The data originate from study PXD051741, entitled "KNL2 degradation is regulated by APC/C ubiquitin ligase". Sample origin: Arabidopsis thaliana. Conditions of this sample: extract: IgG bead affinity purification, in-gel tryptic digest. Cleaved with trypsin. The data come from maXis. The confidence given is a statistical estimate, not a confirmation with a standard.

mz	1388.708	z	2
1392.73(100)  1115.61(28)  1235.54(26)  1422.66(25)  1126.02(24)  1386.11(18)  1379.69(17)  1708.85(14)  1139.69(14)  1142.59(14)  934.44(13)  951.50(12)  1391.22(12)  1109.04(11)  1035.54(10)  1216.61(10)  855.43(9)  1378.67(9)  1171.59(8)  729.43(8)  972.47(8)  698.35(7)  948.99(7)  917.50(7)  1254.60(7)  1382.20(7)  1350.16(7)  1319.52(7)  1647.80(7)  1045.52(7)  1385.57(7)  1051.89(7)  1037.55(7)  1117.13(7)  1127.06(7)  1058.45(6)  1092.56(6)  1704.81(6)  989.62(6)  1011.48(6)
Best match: LLNFQLSNTANPSLGNNSALSESGLSK
Certainty: 0.60
Observed mass: 2775.401 Da
Fragment annotation: b6 at 729.43, y20-NH3 2+ at 972.47, y11 at 1092.56, b11 at 1216.61, prec-H2O 2+ at 1379.69